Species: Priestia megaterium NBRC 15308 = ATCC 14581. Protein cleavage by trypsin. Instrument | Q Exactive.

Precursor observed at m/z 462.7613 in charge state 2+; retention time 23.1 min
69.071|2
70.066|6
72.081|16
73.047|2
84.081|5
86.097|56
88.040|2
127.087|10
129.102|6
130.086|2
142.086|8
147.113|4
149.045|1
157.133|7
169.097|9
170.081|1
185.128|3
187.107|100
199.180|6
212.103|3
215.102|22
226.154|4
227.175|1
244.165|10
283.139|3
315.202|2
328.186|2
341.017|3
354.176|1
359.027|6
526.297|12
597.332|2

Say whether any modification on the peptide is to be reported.
Modifications to report: none.

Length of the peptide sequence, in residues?
A total of 9 residues.

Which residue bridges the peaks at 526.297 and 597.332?
The difference is 71.035, which corresponds to alanine (A), residue mass 71.037.

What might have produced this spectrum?
DVIAPNAPK - high, 99%

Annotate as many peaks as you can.
immonium P 70.066
immonium V 72.081
immonium K-NH3 84.081
immonium L/I 86.097
a1 88.040
y1-H2O 129.102
y1-NH3 130.086
y1 147.113
int(IA-CO) 157.133
int(AP) 169.097
int(IA) 185.128
a2 187.107
int(PN) 212.103
b2 215.102
y2-H2O 226.154
y2 244.165
int(APN) 283.139
y3 315.202
b3 328.186
int(APNA) 354.176
y5 526.297
y6 597.332

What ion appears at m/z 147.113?
For m/z 147.113, the assignment is y1: the last residue (K), charge 1+.